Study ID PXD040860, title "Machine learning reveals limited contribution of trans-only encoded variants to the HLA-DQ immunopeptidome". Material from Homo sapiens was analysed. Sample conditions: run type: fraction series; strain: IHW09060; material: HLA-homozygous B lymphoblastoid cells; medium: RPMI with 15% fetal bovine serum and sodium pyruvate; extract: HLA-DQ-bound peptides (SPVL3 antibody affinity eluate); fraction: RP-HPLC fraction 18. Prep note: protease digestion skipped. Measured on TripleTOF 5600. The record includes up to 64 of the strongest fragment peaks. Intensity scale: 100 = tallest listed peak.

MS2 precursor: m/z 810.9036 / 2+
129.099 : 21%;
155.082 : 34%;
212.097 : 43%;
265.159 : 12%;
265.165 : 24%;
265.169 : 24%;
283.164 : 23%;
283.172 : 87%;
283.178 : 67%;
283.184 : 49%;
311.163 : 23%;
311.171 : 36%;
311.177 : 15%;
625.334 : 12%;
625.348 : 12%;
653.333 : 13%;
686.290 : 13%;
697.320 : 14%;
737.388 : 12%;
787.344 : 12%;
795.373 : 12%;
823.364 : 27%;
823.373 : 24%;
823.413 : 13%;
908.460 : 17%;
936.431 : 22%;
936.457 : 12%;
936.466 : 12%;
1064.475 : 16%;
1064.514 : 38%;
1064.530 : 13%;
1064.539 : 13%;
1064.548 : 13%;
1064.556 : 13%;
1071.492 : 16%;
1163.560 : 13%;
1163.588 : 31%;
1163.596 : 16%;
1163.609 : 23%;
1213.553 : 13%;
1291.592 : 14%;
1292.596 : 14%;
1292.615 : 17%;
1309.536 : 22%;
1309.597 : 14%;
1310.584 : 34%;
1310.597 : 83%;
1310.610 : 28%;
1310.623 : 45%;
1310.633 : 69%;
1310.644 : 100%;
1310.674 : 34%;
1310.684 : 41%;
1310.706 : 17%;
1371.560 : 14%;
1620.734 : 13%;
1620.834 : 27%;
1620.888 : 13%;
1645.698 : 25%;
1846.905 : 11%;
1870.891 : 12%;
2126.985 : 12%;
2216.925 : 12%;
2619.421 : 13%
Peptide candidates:
* GPGVPAATTEDHIQVE (90%)
Chemical formula: C69H109N19O26 | Error: +8.3 ppm | Matched intensity: 19% | Bond coverage: 7 of 15 | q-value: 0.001 | Protein match: Piezo-type mechanosensitive ion channel component 1 (PIEZO1, Q92508) | Protein positions: 1830-1845 | Organism: Homo sapiens | Precursor neutral mass: 1619.793 Da | Residues whose order the peaks leave open: G1-P2, T8-D11, H12-V15
Fragment matches: y5 = 625.334, y9 = 1071.492, y11 = 1213.553, y12 = 1310.623, b2 = 155.082, b3 = 212.097, b4 = 311.171, b15 2+ = 737.388, y12-H2O = 1292.615, a4 = 283.178